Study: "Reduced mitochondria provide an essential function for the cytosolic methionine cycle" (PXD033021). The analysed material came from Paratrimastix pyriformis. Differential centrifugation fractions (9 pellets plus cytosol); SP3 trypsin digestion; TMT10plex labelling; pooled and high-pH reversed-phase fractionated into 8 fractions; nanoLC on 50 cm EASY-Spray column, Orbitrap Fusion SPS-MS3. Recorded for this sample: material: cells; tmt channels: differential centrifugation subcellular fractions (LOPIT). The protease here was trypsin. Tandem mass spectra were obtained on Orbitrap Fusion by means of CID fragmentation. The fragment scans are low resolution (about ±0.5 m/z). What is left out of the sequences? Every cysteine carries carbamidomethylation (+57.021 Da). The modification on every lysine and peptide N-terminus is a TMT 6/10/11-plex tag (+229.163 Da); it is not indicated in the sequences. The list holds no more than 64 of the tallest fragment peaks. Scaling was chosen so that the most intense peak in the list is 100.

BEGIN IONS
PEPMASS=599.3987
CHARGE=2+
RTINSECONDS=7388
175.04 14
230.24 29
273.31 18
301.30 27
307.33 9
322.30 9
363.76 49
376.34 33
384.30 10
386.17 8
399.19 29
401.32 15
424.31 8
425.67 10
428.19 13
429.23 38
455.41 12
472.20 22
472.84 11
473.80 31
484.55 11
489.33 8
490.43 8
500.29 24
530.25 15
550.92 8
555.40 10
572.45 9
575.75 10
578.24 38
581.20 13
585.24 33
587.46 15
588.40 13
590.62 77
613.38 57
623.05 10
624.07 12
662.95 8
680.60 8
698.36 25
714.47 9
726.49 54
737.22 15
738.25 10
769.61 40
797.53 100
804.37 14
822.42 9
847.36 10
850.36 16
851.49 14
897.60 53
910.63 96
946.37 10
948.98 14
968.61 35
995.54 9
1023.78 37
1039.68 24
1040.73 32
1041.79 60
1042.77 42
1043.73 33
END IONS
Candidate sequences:
1) AQALIALIR, probability 0.99
Molecular formula: C52[13C]4H101N14[15N]O13
Explained intensity: 46%
Bond coverage: 8 of 8
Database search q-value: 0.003
Protein match: F-actin-capping protein subunit alpha (PAPYR_4139, A0ABQ8UKL0)
Protein positions: 221-229
Organism: Paratrimastix pyriformis
Precursor neutral mass: 1196.783 Da
Peptide ends: one end was not made by the enzyme
Order not fixed by the main ion series: none
Fragment matches:
y1	175.04
y5	585.24
y7	769.61
y8	897.60
b1	301.30
b2	429.23
b3	500.29
b4	613.38
b5	726.49
b6	797.53
b7	910.63
b8	1023.78
y3-NH3	384.30
a1	273.31
y3 or a2	401.32
y4 or a3	472.20
parent-H2O++	590.62